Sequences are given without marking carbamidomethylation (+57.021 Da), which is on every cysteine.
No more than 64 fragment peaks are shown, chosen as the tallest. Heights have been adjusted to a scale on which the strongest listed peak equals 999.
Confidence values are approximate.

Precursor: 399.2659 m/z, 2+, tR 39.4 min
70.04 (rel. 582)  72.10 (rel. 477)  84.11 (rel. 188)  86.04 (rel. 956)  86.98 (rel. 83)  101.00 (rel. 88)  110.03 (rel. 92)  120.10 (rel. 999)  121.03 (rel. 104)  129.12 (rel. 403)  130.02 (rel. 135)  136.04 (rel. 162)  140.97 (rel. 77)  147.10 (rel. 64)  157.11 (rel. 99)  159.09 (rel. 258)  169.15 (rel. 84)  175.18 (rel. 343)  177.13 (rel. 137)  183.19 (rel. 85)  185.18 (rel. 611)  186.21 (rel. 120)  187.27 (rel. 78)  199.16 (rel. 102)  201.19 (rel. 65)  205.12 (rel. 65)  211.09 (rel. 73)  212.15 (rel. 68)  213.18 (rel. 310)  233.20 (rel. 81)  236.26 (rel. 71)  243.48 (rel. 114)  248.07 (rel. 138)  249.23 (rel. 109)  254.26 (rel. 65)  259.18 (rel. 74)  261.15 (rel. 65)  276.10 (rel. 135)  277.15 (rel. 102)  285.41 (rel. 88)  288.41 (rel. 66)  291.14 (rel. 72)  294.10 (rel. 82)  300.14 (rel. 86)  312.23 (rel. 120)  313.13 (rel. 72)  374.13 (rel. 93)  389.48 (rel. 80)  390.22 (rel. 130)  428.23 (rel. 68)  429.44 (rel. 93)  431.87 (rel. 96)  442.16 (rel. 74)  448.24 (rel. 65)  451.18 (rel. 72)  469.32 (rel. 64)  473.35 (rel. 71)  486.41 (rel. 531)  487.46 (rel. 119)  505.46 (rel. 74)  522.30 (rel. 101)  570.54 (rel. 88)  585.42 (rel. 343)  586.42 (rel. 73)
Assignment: VIVPLTR (confident)
Elemental formula: C37H68N10O9
Calculated monoisotopic mass: 796.5171 Da
Bonds covered: 4 of 6
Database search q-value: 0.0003
Observed mass: 796.517 Da
Stretches of unproven order: V1-I2, P4-L5
What each peak is: 175.18 y1+ | 276.10 y2+ | 486.41 y4+ | 585.42 y5+ | 213.18 b2+ | 312.23 b3+ | 522.30 b5+ | 157.11 y1-H2O+ | 259.18 y2-NH3+ | 469.32 y4-NH3+ | 185.18 a2+ | 390.22 p-H2O++ | 70.04 imm P | 86.04 imm L/I | 487.46 y4+ isotope | 586.42 y5+ isotope

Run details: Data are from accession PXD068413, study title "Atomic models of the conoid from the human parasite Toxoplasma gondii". Biological source: Toxoplasma gondii. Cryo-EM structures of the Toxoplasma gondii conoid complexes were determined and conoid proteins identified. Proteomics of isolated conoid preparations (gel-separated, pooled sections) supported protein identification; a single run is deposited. Isolated conoid preparation run on 12% Bis-Tris SDS-PAGE, lanes cut into three sections and pooled, in-gel trypsin digestion; 2 h gradient on C18 CSH nanocolumn, Orbitrap Eclipse OT-IT-HCD. The sample was digested using trypsin. Acquisition instrument: Orbitrap Eclipse. Low-resolution MS/MS; allow 0.5 m/z on fragment masses.